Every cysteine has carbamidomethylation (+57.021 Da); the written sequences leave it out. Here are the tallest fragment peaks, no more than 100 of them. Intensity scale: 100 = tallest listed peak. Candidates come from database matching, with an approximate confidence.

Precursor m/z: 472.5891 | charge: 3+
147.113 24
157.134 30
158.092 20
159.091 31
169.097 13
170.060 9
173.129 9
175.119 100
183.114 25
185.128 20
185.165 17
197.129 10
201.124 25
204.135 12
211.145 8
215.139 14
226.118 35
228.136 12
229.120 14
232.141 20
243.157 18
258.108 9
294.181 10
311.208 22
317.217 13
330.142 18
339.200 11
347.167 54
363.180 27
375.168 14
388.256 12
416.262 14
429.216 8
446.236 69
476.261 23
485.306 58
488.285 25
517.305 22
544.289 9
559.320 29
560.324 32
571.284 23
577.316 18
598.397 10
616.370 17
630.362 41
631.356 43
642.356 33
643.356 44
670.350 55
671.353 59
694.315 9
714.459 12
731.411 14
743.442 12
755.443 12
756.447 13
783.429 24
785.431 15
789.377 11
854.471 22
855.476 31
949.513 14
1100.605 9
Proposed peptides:
1. AGVM(ox)VTDGALPAGIK [fairly high]
Molecular formula: C61H106N16O20S | Mass error: -2.5 ppm | Explained intensity: 11% | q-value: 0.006 | From protein: Glutamate synthase, 4Fe-4S protein, small subunit (gltD, Q1LI92) | Neutral mass: 1414.745 Da | Stretches of unproven order: A1-V3, V5-A9, G13-I14
Identified fragments: 147.113 y_1 | 228.136 b_3 | 243.157 y_5++ | 317.217 y_3 | 375.168 b_4 | 388.256 y_4 | 485.306 y_5 | 598.397 y_6
Likely interfering peptide: IRDEGVIALVGDR (3+), giving 175.119 y_1 | 347.167 y_3 | 446.236 y_4 | 559.320 y_5 | 571.284 b_5 | 670.350 b_6 | 743.442 y_7 | 854.471 b_8

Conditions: The sample comes from Cupriavidus metallidurans CH34. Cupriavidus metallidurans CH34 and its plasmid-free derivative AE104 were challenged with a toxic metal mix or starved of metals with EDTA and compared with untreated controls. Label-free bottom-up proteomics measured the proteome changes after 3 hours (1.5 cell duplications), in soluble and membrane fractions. Recorded for this sample: medium: Tris-buffered mineral salt medium with sodium gluconate. The digesting enzyme was trypsin. The mass spectrometer used was Orbitrap Exploris 480, with HCD as the fragmentation method.